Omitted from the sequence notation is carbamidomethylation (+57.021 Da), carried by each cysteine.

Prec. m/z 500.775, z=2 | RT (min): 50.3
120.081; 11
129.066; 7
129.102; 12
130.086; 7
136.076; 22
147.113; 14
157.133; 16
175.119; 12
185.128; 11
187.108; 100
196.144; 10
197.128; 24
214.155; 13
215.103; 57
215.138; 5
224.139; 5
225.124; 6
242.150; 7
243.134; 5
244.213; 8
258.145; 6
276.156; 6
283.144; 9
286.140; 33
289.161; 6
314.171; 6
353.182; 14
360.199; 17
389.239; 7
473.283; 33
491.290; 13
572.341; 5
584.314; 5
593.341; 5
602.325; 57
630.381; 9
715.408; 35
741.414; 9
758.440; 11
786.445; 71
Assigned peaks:
* 175.119 = y1 +R
* 289.161 = y2 +N
* 360.199 = y3 +A
* 473.283 = y4 +I
* 602.325 = y5 +E
* 715.408 = y6 +L
* 786.445 = y7 +A
* 215.103 = b2 +DV
* 286.140 = b3 +A
* 584.314 = y5-H2O
* 187.108 = a2
* 258.145 = a3
* 157.133 = internal AL-CO
* 185.128 = internal AL
* 215.138 = internal LE-CO
* 225.124 = internal LE-H2O
* 243.134 = internal LE
* 314.171 = internal ALE
Hits:
#1 DVALEIANR 99%
Chemical formula: C42H73N13O15
Theoretical neutral mass: 999.5349 Da
Share of listed intensity explained: 68%
Cleavages seen: 7 of 8
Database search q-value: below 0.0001
Protein match: Ras GTPase activating protein, putative (EHI_035800, C4LY07)
Residues: 620-628

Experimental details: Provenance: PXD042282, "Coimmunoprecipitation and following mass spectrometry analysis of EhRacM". The sample was obtained from Entamoeba histolytica HM-1:IMSS. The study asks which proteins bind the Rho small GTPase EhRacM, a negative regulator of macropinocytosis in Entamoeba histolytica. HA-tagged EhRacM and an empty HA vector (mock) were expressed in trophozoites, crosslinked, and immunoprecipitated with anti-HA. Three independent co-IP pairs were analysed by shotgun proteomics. Experimental condition: strain: HM-1:IMSS; material: trophozoites; genotype: HA-EhRacM overexpression; treatment: DSP crosslinking; medium: BIS medium; extract: anti-HA co-immunoprecipitation eluate. Digestion protease: trypsin. Source instrument: Orbitrap Fusion Lumos.